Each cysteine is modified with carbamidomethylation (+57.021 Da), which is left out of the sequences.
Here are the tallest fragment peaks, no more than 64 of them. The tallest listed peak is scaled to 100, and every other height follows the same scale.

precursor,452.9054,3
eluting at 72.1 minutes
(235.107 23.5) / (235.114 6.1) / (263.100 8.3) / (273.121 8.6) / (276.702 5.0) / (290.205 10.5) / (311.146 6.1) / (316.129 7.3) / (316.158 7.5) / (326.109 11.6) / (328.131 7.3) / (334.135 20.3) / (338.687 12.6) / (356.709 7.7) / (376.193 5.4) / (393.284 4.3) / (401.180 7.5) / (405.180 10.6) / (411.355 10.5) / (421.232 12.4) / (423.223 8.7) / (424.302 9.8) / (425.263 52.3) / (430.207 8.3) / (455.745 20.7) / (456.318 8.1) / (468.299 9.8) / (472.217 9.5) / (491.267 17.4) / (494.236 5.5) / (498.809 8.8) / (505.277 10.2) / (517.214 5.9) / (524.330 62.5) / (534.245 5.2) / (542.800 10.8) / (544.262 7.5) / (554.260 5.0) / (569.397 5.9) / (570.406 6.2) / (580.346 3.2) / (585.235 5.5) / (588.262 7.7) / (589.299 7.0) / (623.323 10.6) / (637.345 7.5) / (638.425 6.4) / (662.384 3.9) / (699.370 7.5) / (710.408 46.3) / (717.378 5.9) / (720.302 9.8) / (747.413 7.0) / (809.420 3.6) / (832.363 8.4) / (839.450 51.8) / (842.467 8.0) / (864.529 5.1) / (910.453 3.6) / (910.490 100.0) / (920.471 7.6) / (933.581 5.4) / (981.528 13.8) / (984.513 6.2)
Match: IDFAAEWVHLR (99%)
Precursor mass error: -3.1 ppm; Share of listed intensity explained: 51%; Bond coverage: 6 of 10; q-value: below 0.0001; Protein match: Phosphomannomutase (SAMN05444388_11430, A0A1M5UK23); Location: 415-425; Organism: Flavobacterium johnsoniae; Order taken from the database: I1-F3, H9-R11
Annotation:
425.263,y(3) +HLR
524.330,y(4) +V
710.408,y(5) +W
839.450,y(6) +E
910.490,y(7) +A
455.745,y(7)(2+)
981.528,y(8) +A
491.267,y(8)(2+)
235.107,internal-DF-28
263.100,internal-DF
316.129,internal-EW
405.180,internal-DFAA

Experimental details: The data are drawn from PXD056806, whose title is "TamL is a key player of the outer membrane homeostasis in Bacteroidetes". Taxonomy: Flavobacterium johnsoniae. Sample details: medium: CYE medium. The sample was digested using trypsin. Mass spectrometer: timsTOF Pro.